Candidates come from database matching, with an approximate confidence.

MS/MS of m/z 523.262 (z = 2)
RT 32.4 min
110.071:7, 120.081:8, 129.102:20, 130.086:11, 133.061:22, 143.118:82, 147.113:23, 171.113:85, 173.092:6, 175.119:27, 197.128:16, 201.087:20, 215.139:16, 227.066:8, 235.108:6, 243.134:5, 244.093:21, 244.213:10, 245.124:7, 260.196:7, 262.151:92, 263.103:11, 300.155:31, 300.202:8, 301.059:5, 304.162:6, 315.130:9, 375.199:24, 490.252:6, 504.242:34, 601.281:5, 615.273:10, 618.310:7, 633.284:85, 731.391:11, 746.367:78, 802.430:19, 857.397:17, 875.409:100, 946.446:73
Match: VAEIEEAER 99%
Calculated monoisotopic mass: 1044.5088 Da
Share of listed intensity explained: 68%
Organism: Entamoeba histolytica
Order not fixed by the main ion series: none
Identified fragments:
  875.409 y_7
  171.113 b_2
  633.284 y_5
  143.118 a_2
  746.367 y_6
  946.446 y_8
  504.242 y_4
  300.155 b_3
  175.119 y_1
  375.199 y_3
  201.087 internal AE
  857.397 y_7-H2O
  215.139 internal EI-CO
  615.273 y_5-H2O
  304.162 y_2
  173.092 internal AE-CO
  243.134 internal EI

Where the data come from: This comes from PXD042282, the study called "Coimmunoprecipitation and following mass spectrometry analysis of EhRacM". Sample organism: Entamoeba histolytica HM-1:IMSS. Sample details: strain: HM-1:IMSS; material: trophozoites; genotype: empty vector (pEhEx-HA mock); treatment: DSP crosslinking; medium: BIS medium; extract: anti-HA co-immunoprecipitation eluate. Enzyme: trypsin. Tandem mass spectra were obtained on Orbitrap Fusion Lumos.